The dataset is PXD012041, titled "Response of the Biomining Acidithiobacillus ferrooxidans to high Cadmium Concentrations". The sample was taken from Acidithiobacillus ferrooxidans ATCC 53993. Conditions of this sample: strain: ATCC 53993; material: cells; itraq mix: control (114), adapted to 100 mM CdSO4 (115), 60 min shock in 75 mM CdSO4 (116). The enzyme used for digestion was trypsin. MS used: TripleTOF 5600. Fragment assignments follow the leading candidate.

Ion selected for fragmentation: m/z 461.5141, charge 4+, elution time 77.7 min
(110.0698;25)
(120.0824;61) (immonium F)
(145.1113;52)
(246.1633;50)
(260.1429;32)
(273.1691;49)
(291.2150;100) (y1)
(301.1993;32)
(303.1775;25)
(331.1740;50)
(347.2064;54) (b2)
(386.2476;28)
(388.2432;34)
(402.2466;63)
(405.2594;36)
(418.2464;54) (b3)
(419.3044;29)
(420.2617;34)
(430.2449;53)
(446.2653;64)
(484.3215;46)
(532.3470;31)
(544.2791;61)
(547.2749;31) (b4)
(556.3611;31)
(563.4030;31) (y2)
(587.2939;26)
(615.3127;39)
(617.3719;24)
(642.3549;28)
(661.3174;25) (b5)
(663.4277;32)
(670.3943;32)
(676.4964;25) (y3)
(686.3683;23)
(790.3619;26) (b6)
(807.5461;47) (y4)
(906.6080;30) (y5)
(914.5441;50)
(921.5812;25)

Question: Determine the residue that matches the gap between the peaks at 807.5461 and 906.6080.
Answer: The gap is 99.0619, which matches valine (V), residue mass 99.0684.

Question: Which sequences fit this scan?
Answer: (itraq4)-TTAENEFVMLK(itraq4)K(itraq4), 99%

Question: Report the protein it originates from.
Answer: Keratin, type II cytoskeletal 5 (KRT5, P13647, Homo sapiens), residues 266 to 277.